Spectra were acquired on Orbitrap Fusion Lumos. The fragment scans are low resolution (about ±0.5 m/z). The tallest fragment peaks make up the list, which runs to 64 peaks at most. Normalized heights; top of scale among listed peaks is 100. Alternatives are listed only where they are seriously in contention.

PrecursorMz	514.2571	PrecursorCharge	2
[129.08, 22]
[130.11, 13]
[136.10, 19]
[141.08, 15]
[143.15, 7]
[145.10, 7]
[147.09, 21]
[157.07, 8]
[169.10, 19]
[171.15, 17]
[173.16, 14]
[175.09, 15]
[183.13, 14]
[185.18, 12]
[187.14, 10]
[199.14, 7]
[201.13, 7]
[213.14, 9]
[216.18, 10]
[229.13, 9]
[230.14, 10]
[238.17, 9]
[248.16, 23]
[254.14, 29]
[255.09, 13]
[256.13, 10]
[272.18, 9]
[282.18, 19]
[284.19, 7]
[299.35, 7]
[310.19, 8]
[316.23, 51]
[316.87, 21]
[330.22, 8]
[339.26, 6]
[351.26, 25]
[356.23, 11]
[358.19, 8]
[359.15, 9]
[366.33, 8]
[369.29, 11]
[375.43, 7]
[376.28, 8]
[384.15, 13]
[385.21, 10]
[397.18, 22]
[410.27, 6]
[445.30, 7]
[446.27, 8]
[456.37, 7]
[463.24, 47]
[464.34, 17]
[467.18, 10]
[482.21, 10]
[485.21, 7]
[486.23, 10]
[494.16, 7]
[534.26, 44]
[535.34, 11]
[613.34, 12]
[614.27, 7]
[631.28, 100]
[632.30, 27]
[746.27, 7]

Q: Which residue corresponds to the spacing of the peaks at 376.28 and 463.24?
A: For a gap of 86.96, the match is serine (S), with residue mass 87.03.

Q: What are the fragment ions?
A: 147.09 is y1 | 248.16 is y2 | 376.28 is y3 | 463.24 is y4 | 534.26 is y5 | 631.28 is y6 | 316.23 is y6 2+ | 746.27 is y7 | 169.10 is b2 | 282.18 is b3 | 397.18 is b4 | 494.16 is b5 | 129.08 is y1-H2O | 230.14 is y2-H2O | 358.19 is y3-H2O | 359.15 is y3-NH3 | 445.30 is y4-H2O | 446.27 is y4-NH3 | 613.34 is y6-H2O | 141.08 is a2 | 254.14 is a3 | 464.34 is y4 isotope | 535.34 is y5 isotope | 632.30 is y6 isotope

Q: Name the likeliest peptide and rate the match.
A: {"[Ammonia-loss]-QGLDPASQTK": 0.99}

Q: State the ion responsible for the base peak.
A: The signal at m/z 631.28 is annotated y6: the last 6 residues (PASQTK), charge 1+.

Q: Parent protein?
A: Kinesin light chain 2 (Klc2, O88448), residues 479 to 488.

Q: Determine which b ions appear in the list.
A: b2, b3, b4 and b5.

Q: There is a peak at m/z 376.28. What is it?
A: m/z 376.28 is y3: the last 3 residues (QTK), charge 1+.